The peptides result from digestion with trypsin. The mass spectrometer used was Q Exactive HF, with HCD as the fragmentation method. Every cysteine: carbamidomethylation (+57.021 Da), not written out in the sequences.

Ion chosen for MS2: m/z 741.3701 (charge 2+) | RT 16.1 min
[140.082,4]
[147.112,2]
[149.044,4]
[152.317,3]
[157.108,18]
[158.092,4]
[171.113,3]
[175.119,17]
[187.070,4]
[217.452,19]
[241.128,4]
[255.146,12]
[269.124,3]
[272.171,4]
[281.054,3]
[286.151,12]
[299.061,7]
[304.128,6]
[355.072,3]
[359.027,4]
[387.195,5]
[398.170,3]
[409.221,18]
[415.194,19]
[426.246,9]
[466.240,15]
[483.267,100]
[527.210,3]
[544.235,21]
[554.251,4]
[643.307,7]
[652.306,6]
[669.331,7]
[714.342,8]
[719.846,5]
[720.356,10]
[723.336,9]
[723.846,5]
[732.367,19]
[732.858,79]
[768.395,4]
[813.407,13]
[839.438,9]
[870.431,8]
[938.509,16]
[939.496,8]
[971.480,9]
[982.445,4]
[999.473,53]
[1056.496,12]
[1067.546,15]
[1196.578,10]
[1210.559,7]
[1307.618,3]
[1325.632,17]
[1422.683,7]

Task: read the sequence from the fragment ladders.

The precursor sits at m/z 741.3701 with charge 2+, so the neutral mass is 1480.726 Da.

y ladder as read from the C-terminus, with water plus a proton (19.018) as the base:
y1 175.119: +156.101 = R
y2 272.171: +97.052 = P
y4 426.246: +154.075 = a mass that would fit G + P
y5 483.267: +57.021 = G
y? 669.331: +186.064 = a mass that would fit W, or A + D, or E + G
y? 768.395: +99.064 = V
y? 839.438: +71.043 = A
y? 938.509: +99.071 = V
y? 1067.546: +129.037 = E
y? 1196.578: +129.032 = E
y? 1325.632: +129.054 = E
Subtracting the last y ion from MH+: 156.10 = R

b ladder from the N-terminus, baseline proton = 1.007:
b2 286.151: +285.144 = a mass that would fit E + R, or V + W
b3 415.194: +129.043 = E
b4 544.235: +129.041 = E
b5 643.307: +99.072 = V
b6 714.342: +71.035 = A
b7 813.407: +99.065 = V
b8 870.431: +57.024 = G
b9 999.473: +129.042 = E
b10 1056.496: +57.023 = G
b12 1210.559: +154.063 = a mass that would fit G + P
b13 1307.618: +97.059 = P
Subtracting water and the last b ion from MH+: 156.10 = R

So far the sequence reads REEEVAVGEG<gap 154.063>PR, with masses in place of the unread parts.

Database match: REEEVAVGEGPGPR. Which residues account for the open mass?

Gap 154.063 -> PG (154.074)
Peptide mass: 1480.727 Da (calculated).

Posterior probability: 99%
Assigned peaks: [(157.108, "y1-H2O"), (158.092, "y1-NH3"), (171.113, "int. VA"), (175.119, "y1"), (187.070, "int. GE"), (255.146, "y2-NH3"), (269.124, "b2-NH3"), (272.171, "y2"), (286.151, "b2"), (387.195, "a3"), (398.170, "b3-NH3"), (409.221, "y4-NH3"), (415.194, "b3"), (426.246, "y4"), (466.240, "y5-NH3"), (483.267, "y5"), (527.210, "b4-NH3"), (544.235, "b4"), (643.307, "b5"), (652.306, "y7-NH3"), (669.331, "y7"), (714.342, "b6"), (732.367, "parent-H2O 2+"), (732.858, "parent-NH3 2+"), (768.395, "y8"), (813.407, "b7"), (839.438, "y9"), (870.431, "b8"), (938.509, "y10"), (971.480, "a9"), (982.445, "b9-NH3"), (999.473, "b9"), (1056.496, "b10"), (1067.546, "y11"), (1196.578, "y12"), (1210.559, "b12"), (1307.618, "b13"), (1325.632, "y13")]